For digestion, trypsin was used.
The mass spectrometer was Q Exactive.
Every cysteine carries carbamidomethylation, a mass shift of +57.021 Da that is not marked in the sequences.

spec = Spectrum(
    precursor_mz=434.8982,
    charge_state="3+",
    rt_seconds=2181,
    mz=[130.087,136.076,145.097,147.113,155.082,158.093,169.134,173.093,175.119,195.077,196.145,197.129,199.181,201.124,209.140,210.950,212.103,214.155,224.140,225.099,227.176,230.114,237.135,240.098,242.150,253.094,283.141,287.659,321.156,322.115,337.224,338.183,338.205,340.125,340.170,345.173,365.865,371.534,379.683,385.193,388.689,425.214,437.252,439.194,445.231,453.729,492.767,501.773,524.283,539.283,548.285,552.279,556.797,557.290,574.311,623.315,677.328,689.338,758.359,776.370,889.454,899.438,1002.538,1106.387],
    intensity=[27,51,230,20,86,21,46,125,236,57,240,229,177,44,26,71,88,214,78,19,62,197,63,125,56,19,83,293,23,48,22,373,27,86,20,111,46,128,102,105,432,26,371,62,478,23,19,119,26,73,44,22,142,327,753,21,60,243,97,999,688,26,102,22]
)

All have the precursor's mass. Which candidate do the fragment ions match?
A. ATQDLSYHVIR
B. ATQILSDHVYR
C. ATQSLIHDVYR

The answer is ATQILSDHVYR, option B. How many b and y ions does each candidate match? 4 for A, 14 for B and 9 for C.

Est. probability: 99%
Peak identities: {"y1": 175.119, "y2": 338.183, "y3": 437.252, "y4": 574.311, "y4^2": 287.659, "y5": 689.338, "y5^2": 345.173, "y6": 776.370, "y6^2": 388.689, "y7": 889.454, "y7^2": 445.231, "y8": 1002.538, "y8^2": 501.773, "b2": 173.093, "y1-17": 158.093, "y2-17": 321.156, "y4-17": 557.290, "y6-18": 758.359, "y6-18^2": 379.683, "y8-18^2": 492.767, "y9-18^2": 556.797, "b2-18": 155.082, "b3-18": 283.141, "a2": 145.097, "internal-IL-28": 199.181, "internal-LS": 201.124, "internal-HV-28": 209.140, "internal-TQ-18": 212.103, "internal-QI-28": 214.155, "internal-DH-28": 225.099, "internal-IL": 227.176, "internal-TQ": 230.114, "internal-HV": 237.135, "internal-QI": 242.150, "internal-DH": 253.094, "internal-SDH-18": 322.115, "internal-SDH": 340.125, "internal-SDHV": 439.194, "imm Y": 136.076}